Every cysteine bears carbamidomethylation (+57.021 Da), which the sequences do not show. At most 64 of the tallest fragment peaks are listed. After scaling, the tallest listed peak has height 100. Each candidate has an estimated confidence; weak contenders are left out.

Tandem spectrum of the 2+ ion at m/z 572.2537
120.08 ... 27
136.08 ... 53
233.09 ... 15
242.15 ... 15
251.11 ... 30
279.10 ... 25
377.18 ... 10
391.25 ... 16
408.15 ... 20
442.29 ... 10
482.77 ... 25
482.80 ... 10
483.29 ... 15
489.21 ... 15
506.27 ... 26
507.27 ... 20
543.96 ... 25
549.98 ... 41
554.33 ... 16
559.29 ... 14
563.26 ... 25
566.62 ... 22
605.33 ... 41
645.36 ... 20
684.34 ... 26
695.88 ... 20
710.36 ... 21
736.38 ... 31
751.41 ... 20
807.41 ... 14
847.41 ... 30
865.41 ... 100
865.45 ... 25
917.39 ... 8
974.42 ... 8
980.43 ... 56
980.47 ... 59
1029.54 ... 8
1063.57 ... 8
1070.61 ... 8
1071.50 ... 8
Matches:
#1 YDEMVDLMK [98%]
Formula: C49H78N10O17S2
Monoisotopic mass: 1142.4988 Da
Bond coverage: 5 of 8
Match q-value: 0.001
Observed mass: 1142.493 Da
Order taken from the database: D6-K9
Annotation: y7 at 865.41; y8 at 980.43; y5 at 605.33; y6 at 736.38; y7-H2O at 847.41; y4 at 506.27; parent-H2O++ at 563.26; b2 at 279.10

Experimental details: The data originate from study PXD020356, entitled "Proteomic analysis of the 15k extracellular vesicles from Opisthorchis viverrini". The sample was prepared from Opisthorchis viverrini. Recorded for this sample: material: extracellular vesicles pelleting at 15,000 g (microvesicles); extract: EV cargo (luminal) proteins. Digest: trypsin. What were the spectra measured on? TripleTOF 6600.